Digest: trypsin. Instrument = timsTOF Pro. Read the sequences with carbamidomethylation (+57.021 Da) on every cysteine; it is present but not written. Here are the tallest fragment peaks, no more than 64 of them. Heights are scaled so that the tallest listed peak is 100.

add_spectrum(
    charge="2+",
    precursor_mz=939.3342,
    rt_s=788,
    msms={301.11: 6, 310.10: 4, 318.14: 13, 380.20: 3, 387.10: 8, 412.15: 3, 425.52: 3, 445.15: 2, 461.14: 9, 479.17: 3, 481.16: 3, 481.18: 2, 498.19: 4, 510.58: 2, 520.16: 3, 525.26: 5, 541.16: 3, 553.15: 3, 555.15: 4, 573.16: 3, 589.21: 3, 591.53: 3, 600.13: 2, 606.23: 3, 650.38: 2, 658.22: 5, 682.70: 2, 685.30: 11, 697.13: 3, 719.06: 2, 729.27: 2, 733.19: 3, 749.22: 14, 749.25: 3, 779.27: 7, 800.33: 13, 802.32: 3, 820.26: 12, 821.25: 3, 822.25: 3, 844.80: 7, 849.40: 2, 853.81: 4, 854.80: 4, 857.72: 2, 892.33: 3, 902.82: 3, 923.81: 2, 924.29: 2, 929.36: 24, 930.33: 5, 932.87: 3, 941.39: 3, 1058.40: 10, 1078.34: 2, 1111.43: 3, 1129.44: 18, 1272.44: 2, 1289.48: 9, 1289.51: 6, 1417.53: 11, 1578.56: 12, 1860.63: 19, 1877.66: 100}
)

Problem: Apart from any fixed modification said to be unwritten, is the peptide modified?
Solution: The answer is no.

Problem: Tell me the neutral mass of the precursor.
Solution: 1876.654 Da, from (m/z − 1.00728) × 2.

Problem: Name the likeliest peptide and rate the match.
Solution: GDQCQCAEEDCSYQK (almost certain)

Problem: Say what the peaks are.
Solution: b3 = 301.11, int(AEED) = 445.15, b4 = 461.14, int(CQCA) = 520.16, y4 = 525.26, b5 = 589.21, y5 = 685.30, b6 = 749.25, y6 = 800.33, b7 = 820.26, y13-NH3^2 = 844.80, y7 = 929.36, prec-H2O^2 = 930.33, y8 = 1058.40, b9 = 1078.34, y9-H2O = 1111.43, y9 = 1129.44, y10-NH3 = 1272.44, y10 = 1289.48, y11 = 1417.53, prec = 1877.66

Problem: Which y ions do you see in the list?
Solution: y4, y5, y6, y7, y8, y9, y10 and y11.

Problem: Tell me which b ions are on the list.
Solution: b3, b4, b5, b6, b7 and b9.